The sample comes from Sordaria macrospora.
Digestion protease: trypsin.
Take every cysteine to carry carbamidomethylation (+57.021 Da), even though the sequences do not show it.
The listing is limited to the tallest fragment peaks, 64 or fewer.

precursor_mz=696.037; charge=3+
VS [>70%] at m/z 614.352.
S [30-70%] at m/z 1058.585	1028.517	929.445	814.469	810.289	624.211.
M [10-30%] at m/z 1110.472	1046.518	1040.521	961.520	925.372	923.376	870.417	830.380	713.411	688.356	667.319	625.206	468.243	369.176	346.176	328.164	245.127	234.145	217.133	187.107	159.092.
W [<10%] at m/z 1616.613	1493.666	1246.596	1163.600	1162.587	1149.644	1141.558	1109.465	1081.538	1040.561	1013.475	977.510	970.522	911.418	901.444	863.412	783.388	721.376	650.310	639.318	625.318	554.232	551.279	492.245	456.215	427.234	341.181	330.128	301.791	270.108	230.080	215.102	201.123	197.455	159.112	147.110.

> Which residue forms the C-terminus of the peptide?
The residue is lysine (K).

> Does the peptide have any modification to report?
No.

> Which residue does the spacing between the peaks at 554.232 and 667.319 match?
Delta = 113.087; match: leucine or isoleucine (L/I) (residue mass 113.084).

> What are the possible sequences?
GSASNHIYVVPFTVPGDVVK [firm, 99%]

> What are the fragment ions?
[(147.11, "y1+"), (614.35, "y6+"), (713.41, "y7+"), (814.47, "y8+"), (961.52, "y9+"), (1058.59, "y10+"), (554.23, "b6+"), (667.32, "b7+"), (830.38, "b8+"), (929.45, "b9+"), (1028.52, "b10+"), (1040.56, "y10-H2O+"), (456.22, "b9-H2O++"), (639.32, "a7+"), (201.12, "internal TV"), (217.13, "internal PF-CO"), (245.13, "internal PF"), (270.11, "internal PGD"), (328.16, "internal PFT-H2O"), (346.18, "internal PFT"), (369.18, "internal VPGD"), (468.24, "internal PGDVV")]
Apparently also in the isolation window: VDDITTTSITGLSSASYIDK/3 at m/z 696.35, with b2+ 215.10, b3+ 330.13, y5+ 625.32, y7+ 783.39, y8+ 870.42, y10+ 1040.52